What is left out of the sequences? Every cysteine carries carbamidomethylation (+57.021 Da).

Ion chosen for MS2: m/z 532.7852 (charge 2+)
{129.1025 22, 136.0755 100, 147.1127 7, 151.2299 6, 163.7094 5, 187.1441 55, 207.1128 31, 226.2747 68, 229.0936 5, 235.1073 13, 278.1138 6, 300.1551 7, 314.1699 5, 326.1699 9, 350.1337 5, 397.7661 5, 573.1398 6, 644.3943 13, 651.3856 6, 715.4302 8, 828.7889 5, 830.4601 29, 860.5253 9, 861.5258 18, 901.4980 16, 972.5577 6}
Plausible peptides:
* YADALAELAK, probability 0.99
Calculated monoisotopic mass: 1063.5550 Da | Precursor error: +0.8 ppm | Share of listed intensity explained: 56% | Cleavages seen: 5 of 9 | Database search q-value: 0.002
Peak identities:
{129.1025 22 [y1-H2O], 136.0755 100 [immonium Y], 147.1127 7 [y1], 151.2299 6 [unknown], 163.7094 5 [unknown], 187.1441 55 [unknown], 207.1128 31 [a2], 226.2747 68 [unknown], 229.0936 5 [unknown], 235.1073 13 [b2], 278.1138 6 [unknown], 300.1551 7 [DAL internal], 314.1699 5 [LAE internal], 326.1699 9 [unknown], 350.1337 5 [b3], 397.7661 5 [unknown], 573.1398 6 [unknown], 644.3943 13 [y6], 651.3856 6 [unknown], 715.4302 8 [y7], 828.7889 5 [unknown], 830.4601 29 [y8], 860.5253 9 [unknown], 861.5258 18 [unknown], 901.4980 16 [y9], 972.5577 6 [unknown]}

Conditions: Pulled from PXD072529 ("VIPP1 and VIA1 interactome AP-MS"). Species listed for the study: Synechocystis sp. PCC 6803 and Chlamydomonas reinhardtii. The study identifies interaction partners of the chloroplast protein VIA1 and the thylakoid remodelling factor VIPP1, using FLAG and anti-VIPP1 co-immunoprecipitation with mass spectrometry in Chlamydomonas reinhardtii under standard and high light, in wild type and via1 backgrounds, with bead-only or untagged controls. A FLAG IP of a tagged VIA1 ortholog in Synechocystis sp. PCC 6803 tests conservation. The sample: extract: co-immunoprecipitation eluate, in-gel trypsin digest. Proteins were proteolysed with trypsin. The spectra were recorded with HCD fragmentation.